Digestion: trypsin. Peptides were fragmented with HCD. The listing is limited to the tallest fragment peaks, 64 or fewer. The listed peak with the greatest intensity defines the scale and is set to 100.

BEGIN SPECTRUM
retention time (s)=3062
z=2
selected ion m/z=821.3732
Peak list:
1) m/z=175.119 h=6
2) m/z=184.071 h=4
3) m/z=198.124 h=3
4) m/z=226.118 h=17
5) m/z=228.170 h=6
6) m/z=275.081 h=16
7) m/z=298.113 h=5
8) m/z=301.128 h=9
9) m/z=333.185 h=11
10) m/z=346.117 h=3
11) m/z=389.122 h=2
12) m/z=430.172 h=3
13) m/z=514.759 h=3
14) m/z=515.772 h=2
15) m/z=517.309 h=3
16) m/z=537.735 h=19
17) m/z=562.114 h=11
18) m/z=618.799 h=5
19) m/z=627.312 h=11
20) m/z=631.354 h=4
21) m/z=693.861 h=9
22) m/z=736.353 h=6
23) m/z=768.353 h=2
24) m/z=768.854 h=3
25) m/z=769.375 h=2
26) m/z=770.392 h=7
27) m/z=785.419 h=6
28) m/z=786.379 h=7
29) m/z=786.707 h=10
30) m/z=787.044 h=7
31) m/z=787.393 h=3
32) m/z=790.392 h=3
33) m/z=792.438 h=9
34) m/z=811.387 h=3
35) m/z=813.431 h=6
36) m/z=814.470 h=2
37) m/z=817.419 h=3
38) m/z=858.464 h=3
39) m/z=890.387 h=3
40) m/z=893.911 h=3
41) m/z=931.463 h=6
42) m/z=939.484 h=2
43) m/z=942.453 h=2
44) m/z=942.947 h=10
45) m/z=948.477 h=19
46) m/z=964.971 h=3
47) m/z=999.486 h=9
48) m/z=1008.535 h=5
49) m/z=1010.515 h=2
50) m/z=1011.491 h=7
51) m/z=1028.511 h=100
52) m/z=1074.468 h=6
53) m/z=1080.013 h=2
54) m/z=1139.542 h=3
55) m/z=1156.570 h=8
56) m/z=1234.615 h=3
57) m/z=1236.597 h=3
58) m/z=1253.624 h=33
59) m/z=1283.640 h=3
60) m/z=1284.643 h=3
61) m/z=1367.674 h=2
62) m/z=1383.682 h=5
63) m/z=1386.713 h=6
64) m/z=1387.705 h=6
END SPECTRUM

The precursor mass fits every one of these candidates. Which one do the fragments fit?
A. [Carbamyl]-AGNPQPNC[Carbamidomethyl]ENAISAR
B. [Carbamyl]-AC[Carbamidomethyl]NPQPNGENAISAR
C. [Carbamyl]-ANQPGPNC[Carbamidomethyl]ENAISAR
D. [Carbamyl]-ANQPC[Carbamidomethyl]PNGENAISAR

Option B.

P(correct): 99%
Peak assignments:
1028.511 y10
1253.624 y12
226.118 int. PQ
275.081 b2
333.185 y3
627.312 y12(2+)
1156.570 y11
1011.491 y10-NH3
931.463 y9
175.119 y1
618.799 y12-NH3(2+)
631.354 y6
514.759 y10(2+)
198.124 int. PQ-CO
1236.597 y12-NH3
817.419 y8
517.309 y5
1139.542 y11-NH3
389.122 b3
1010.515 y10-H2O
1367.674 y13